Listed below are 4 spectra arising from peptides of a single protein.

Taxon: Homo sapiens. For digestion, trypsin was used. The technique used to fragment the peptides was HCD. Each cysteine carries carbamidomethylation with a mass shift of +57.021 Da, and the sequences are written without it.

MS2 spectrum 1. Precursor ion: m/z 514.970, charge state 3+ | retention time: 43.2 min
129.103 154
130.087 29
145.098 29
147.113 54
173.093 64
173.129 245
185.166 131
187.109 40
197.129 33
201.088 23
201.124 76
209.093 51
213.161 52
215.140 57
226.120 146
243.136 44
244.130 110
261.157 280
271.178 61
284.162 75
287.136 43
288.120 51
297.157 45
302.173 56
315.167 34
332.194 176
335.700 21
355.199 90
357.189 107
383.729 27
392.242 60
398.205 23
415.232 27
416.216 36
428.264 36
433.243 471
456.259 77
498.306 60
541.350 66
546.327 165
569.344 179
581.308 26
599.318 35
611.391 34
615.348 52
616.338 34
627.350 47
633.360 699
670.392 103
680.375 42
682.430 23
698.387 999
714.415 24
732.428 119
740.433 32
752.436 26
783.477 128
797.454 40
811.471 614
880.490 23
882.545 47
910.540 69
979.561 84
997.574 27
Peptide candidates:
  AERVLELVSITANK	confident
Annotation:
  129.103 y1-H2O
  130.087 y1-NH3
  147.113 y1
  173.093 a2
  173.129 SI-CO internal
  185.166 VL-CO internal
  187.109 VS internal
  197.129 IT-H2O internal
  201.088 b2
  201.124 SI internal
  213.161 VL internal
  215.140 IT internal
  243.136 LE internal
  244.130 y2-NH3
  261.157 y2
  284.162 SIT-H2O internal
  287.136 TAN internal
  302.173 SIT internal
  315.167 y3-NH3
  332.194 y3
  357.189 b3
  415.232 y4-H2O
  416.216 y4-NH3
  428.264 a4
  433.243 y4
  456.259 b4
  498.306 ERVL internal
  541.350 a5
  546.327 y5
  569.344 b5
  615.348 y6-H2O
  616.338 y6-NH3
  633.360 y6
  670.392 a6
  680.375 b6-H2O
  698.387 b6
  714.415 y7-H2O
  732.428 y7
  783.477 a7
  811.471 b7
  882.545 a8
  910.540 b8
  979.561 b9-H2O
  997.574 b9

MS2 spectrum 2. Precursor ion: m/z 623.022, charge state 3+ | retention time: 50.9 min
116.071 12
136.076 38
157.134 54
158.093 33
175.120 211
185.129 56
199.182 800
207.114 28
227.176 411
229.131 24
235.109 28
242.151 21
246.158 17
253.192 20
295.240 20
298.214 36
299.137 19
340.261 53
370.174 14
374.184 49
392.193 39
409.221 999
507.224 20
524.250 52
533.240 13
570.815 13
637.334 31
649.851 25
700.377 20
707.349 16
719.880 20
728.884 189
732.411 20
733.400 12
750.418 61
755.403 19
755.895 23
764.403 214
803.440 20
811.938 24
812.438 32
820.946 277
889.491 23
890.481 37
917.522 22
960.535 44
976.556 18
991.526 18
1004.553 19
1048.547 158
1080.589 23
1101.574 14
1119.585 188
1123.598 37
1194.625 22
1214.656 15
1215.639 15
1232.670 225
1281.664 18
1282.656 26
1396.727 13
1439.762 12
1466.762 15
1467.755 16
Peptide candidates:
  LIIAGTSAYARLIDYAR	confident
Annotation:
  136.076 immonium Y
  157.134 IA-CO internal
  158.093 y1-NH3
  175.120 y1
  185.129 IA internal
  199.182 a2
  207.114 AY-CO internal
  227.176 b2
  229.131 y2-NH3
  235.109 AY internal
  242.151 IAG internal
  246.158 y2
  298.214 IIA internal
  340.261 b3
  392.193 y3-NH3
  409.221 y3
  507.224 y4-NH3
  524.250 y4
  570.815 y9²⁺
  637.334 y5
  649.851 y11²⁺
  700.377 y12²⁺
  719.880 y13-H2O²⁺
  728.884 y13²⁺
  732.411 y6-H2O
  750.418 y6
  755.403 y14-H2O²⁺
  755.895 y14-NH3²⁺
  764.403 y14²⁺
  811.938 y15-H2O²⁺
  812.438 y15-NH3²⁺
  820.946 y15²⁺
  889.491 y7-NH3
  960.535 y8-NH3
  1123.598 y9-NH3
  1194.625 y10-NH3
  1281.664 y11-NH3

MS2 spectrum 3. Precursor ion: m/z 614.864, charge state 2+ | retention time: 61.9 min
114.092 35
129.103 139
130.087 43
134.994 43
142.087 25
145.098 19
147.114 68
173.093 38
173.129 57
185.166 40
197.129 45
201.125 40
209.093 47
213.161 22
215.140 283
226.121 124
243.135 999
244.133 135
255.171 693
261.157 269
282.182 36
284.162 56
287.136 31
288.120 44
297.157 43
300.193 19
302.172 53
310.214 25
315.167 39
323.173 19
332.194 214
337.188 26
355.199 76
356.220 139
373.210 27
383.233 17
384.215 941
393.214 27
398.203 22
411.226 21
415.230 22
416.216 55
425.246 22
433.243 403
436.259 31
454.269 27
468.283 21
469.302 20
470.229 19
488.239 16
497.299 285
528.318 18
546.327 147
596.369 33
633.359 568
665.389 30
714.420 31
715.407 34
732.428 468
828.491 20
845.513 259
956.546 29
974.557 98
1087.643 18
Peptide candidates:
  [+42.0106]-VLELVSITANK	confident
Annotation:
  114.092 a1
  129.103 y1-H2O
  130.087 y1-NH3
  142.087 b1
  145.098 TA-CO internal
  147.114 y1
  173.093 TA internal
  173.129 SI-CO internal
  185.166 LV-CO internal
  197.129 IT-H2O internal
  201.125 SI internal
  213.161 LV internal
  215.140 IT internal
  243.135 LE internal
  244.133 y2-NH3
  255.171 b2
  261.157 y2
  282.182 LVS-H2O internal
  284.162 SIT-H2O internal
  287.136 TAN internal
  300.193 LVS internal
  302.172 SIT internal
  315.167 y3-NH3
  332.194 y3
  356.220 a3
  373.210 SITA internal
  384.215 b3
  415.230 y4-H2O
  416.216 y4-NH3
  433.243 y4
  469.302 a4
  497.299 b4
  528.318 y5-H2O
  546.327 y5
  596.369 b5
  633.359 y6
  665.389 b6-H2O
  714.420 y7-H2O
  715.407 y7-NH3
  732.428 y7
  828.491 y8-NH3
  845.513 y8
  956.546 y9-H2O
  974.557 y9
  1087.643 y10

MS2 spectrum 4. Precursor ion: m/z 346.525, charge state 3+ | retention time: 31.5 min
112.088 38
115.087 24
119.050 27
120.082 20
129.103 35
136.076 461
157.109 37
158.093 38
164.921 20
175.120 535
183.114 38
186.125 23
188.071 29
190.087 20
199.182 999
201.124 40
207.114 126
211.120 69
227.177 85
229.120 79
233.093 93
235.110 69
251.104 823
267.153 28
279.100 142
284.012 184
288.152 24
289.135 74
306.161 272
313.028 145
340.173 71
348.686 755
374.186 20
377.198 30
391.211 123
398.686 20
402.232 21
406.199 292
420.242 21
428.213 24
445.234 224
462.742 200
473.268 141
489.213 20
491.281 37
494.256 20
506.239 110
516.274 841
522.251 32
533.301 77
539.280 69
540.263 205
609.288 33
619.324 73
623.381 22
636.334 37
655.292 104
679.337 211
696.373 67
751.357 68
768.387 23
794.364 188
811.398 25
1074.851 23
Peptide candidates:
  LIDYARMR	confident
Annotation:
  112.088 immonium R-NH3
  136.076 immonium Y
  157.109 y1-H2O
  158.093 y1-NH3
  175.120 y1
  199.182 a2
  201.124 ID-CO internal
  207.114 YA-CO internal
  227.177 b2
  229.120 ID internal
  235.110 YA internal
  251.104 DY-CO internal
  267.153 y4²⁺
  279.100 DY internal
  288.152 y2-H2O
  289.135 y2-NH3
  306.161 y2
  340.173 y5-NH3²⁺
  348.686 y5²⁺
  391.211 YAR internal
  406.199 y6²⁺
  445.234 y3-NH3
  462.742 y7²⁺
  506.239 DYAR internal
  516.274 y4-NH3
  522.251 YARM internal
  533.301 y4
  679.337 y5-NH3
  794.364 y6-NH3
  811.398 y6

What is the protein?
Serine hydroxymethyltransferase, mitochondrial (SHMT2, P34897).

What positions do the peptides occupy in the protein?
LIIAGTSAYARLIDYAR (220-236), LIDYARMR (231-238), AERVLELVSITANK (396-409), VLELVSITANK (399-409).

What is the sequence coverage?
The peptides cover 33 of the 504 residues, i.e. 7%.